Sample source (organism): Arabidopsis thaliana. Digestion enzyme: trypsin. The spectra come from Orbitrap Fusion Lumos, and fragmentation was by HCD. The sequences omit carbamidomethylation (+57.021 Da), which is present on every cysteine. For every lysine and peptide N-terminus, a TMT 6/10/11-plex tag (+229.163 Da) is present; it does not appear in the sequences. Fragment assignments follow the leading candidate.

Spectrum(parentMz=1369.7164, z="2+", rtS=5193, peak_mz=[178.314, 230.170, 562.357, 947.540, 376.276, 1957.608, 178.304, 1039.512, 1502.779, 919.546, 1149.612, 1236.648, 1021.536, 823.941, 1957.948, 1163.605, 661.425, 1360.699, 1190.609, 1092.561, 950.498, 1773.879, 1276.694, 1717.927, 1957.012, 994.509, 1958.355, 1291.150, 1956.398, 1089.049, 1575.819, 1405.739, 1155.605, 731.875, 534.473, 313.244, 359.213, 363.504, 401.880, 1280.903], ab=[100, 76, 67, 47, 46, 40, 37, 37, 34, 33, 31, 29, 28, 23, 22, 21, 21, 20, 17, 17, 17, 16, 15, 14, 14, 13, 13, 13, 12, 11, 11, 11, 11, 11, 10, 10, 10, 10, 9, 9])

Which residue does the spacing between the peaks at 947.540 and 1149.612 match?
Observed 202.072, residue mass 202.074, matched to tryptophan (W) with oxidation.

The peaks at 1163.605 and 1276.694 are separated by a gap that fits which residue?
The spacing of 113.089 matches leucine or isoleucine (L/I), whose residue mass is 113.084.

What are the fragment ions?
m/z 376.28: y1+ +K
m/z 562.36: y2+ +W
m/z 661.43: y3+ +V
m/z 950.50: y5+ +CE
m/z 1021.54: y6+ +A
m/z 1092.56: y7+ +A
m/z 1163.61: y8+ +A
m/z 1276.69: y9+ +L
m/z 1405.74: y10+ +E
m/z 1502.78: y11+ +P
m/z 1190.61: y16++
m/z 359.21: b1+ +E
m/z 947.54: b4+ +ACK
m/z 1149.61: b5+ +W(ox)
m/z 1236.65: b6+ +S
m/z 731.88: b8++ +PE
m/z 1575.82: b9+ +L
m/z 823.94: b10++ +A
m/z 1039.51: b14++
m/z 1089.05: b15++ +V
m/z 1773.88: y13-H2O+
m/z 919.55: a4+
m/z 1360.70: precursor-H2O++
m/z 230.17: intact tag

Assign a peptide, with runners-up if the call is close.
EACKW(ox)SPELAAACEVWK (fairly high, 90%)

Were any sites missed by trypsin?
The count is 1, after K4.

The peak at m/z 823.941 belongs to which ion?
You are looking at b10++ at m/z 823.941, which corresponds to the first 10 residues (EACKWSPELA), charge 2+.

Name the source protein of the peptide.
Ribulose bisphosphate carboxylase large chain (rbcL, O03042), residues 447 to 463.